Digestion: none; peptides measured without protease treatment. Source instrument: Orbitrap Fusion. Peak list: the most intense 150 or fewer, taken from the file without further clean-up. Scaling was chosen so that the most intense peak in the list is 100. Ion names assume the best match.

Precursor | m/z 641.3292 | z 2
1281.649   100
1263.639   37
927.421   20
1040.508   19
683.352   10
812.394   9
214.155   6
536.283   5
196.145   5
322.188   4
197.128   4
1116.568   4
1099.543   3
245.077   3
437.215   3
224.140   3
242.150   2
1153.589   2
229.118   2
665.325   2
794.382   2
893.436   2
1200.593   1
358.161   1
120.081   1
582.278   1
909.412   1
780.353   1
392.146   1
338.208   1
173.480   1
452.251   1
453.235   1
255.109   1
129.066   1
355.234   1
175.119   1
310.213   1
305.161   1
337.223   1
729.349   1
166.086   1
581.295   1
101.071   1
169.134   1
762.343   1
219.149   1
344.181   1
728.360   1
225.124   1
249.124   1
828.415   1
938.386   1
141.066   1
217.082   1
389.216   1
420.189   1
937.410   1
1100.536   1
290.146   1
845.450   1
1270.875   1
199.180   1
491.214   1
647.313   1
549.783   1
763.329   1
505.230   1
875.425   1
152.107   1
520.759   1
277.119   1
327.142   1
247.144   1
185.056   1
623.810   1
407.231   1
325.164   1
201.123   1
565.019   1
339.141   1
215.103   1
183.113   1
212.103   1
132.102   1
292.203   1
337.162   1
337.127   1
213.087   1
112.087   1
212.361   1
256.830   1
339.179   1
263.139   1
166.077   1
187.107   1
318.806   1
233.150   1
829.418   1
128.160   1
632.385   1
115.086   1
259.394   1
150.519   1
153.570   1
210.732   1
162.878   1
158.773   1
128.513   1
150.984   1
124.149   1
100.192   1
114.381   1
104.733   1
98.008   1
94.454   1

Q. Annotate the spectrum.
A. 101.071 a1, 112.087 Imm-R-NH3, 120.081 Imm-F, 166.086 y1, 214.155 a2, 224.140 b2-H2O, 225.124 b2-NH3, 242.150 b2, 305.161 y2-NH3, 322.188 y2, 337.223 b3-H2O, 338.208 b3-NH3, 355.234 b3, 358.161 int(IDE), 392.146 int(DEF), 420.189 y3-NH3, 437.215 y3, 452.251 b4-H2O, 453.235 b4-NH3, 491.214 int(DEFV), 505.230 int(IDEF), 520.759 y8++, 536.283 y4, 549.783 b9-H2O++, 581.295 b5-H2O, 582.278 b5-NH3, 683.352 y5, 728.360 b6-H2O, 729.349 b6-NH3, 794.382 y6-H2O, 812.394 y6, 828.415 b7-NH3, 829.418 b7-NH3 M+1, 909.412 y7-H2O, 927.421 y7, 1040.508 y8, 1099.543 b9-NH3, 1116.568 b9, 1153.589 y9, 1281.649 precursor

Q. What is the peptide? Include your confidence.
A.
#1 QLIDEFVDRF, probability 0.99

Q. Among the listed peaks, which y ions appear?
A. y1, y2, y3, y4, y5, y6, y7, y8 and y9.

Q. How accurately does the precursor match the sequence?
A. Calc. m/z 641.3273, error +2.9 ppm.

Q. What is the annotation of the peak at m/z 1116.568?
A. m/z 1116.568 is assigned as b9, that is, the first 9 residues (QLIDEFVDR), charge 1+.

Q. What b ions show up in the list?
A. b2, b3 and b9.